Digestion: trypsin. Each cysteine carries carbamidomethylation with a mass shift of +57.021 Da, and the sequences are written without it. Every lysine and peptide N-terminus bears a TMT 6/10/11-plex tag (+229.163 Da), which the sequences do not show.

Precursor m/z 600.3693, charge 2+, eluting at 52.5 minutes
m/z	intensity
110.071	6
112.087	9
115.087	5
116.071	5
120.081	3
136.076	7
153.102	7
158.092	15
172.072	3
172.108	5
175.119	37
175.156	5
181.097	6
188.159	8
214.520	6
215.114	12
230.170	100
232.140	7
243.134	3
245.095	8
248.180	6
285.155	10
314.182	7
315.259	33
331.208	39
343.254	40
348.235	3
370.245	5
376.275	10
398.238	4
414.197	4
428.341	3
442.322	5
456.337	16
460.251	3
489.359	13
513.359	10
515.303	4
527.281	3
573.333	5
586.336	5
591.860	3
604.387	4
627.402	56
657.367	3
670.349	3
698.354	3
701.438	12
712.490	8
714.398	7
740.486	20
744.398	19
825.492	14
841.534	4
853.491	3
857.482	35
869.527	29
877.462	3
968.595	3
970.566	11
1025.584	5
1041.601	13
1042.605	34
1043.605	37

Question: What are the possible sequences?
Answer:
1. ILGNIEVGR, 99%

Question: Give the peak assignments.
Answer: 230.17: whole tag, 627.40: b4, 343.25: b1, 331.21: y3, 175.12: y1, 857.48: y8, 315.26: a1, 869.53: b6, 740.49: b5, 744.40: y7, 456.34: b2, 158.09: y1-NH3, 215.11: y2-NH3, 285.16: int. LGN, 513.36: b3, 112.09: imm(R-NH3), 712.49: a5, 232.14: y2, 314.18: y3-NH3, 573.33: y5, 841.53: a6, 398.24: int. LGNI, 414.20: int. GNIE, 670.35: y6-NH3, 968.60: b7, 460.25: y4, 591.86: precursor-NH3++, 243.13: int. IE, 172.07: int. GN, 428.34: a2
Probable co-eluting peptide: DIGAQYIIIGHSER, 3+, precursor 601.00. Ions: 515.30: b3, 586.34: b4, 698.35: y6, 714.40: b5, 877.46: b6